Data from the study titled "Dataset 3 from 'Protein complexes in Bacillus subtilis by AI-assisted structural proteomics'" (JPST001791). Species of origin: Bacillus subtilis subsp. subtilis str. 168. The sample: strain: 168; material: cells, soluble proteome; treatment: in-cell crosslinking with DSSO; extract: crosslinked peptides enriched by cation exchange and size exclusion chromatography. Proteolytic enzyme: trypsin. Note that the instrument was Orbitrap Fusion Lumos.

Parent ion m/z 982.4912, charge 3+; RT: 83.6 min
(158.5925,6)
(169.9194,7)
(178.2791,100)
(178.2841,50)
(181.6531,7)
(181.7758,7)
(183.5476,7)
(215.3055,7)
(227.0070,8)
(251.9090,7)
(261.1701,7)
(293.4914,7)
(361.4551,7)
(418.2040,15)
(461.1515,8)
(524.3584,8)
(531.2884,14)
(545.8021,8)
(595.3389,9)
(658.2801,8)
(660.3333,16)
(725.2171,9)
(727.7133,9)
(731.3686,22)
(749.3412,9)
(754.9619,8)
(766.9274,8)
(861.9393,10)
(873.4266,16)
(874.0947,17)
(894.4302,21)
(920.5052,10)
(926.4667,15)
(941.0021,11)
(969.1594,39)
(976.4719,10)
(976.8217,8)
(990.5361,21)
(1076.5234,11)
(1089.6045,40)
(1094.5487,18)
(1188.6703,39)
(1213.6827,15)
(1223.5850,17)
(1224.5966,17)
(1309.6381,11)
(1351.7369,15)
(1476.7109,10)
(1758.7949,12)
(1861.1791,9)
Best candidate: (-17.03)-QAALRPDAIAVVYENQELSYAELNER
How sure: probable
Mods: cyclisation to pyroglutamate on the N-terminus
Share of listed intensity explained: 38%
Cleavages seen: 11 of 25
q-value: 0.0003
Protein match: Dimodular nonribosomal peptide synthase (dhbF, P45745)
Organism: Bacillus subtilis
Order not fixed by the main ion series: Q1-A10, E14-Q16, L18-S19, N24-R26
Annotation: y3 418.2040, y4 531.2884, y5 660.3333, y6 731.3686, b16^2 861.9393, y7 894.4302, b17^2 926.4667, p-NH3^3 976.8217, b10 990.5361, b11 1089.6045, y9 1094.5487, b12 1188.6703, y10 1223.5850, y10+i 1224.5966, b13 1351.7369